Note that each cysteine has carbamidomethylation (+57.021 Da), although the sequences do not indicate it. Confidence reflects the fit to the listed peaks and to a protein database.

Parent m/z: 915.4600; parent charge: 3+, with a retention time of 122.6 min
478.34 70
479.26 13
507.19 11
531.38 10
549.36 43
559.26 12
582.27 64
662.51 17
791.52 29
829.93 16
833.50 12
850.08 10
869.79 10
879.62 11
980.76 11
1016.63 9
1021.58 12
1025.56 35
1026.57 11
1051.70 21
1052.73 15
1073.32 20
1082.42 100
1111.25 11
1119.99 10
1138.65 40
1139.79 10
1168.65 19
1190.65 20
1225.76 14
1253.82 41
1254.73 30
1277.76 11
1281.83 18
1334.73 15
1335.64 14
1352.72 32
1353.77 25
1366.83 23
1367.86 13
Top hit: (-17.03)-QAATNIIDSDNVIESPIFNIVNMDK
Match probability: 90%
Lower-ranked matches: n/a
Theoretical neutral mass: 2743.3375 Da; Mass error: +7.5 ppm; Intensity explained: 39%; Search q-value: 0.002; Taxon: Mesomycoplasma hyopneumoniae; Neutral mass: 2743.358 Da
Assigned peaks:
- 507.19: y4
- 833.50: y7
- 980.76: y8
- 1190.65: y10
- 1277.76: y11
- 1025.56: y18(2+)
- 1082.42: y19(2+)
- 1138.65: y20(2+)
- 1281.83: y23(2+)
- 582.27: b6
- 1225.76: b12
- 1119.99: b21(2+)
- 1016.63: y18-H2O(2+)

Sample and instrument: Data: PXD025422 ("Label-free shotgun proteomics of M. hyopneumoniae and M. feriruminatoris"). Species listed for the study: Mesomycoplasma hyopneumoniae 232 and Mycoplasma feriruminatoris. Sample conditions: strain: 232; material: cells; medium: Hayflick medium without glucose with 0.5% sodium pyruvate; time: 48 h growth. Proteolytic enzyme: trypsin. Measured on LTQ Orbitrap Velos (CID). Fragment tolerance: 0.5 m/z.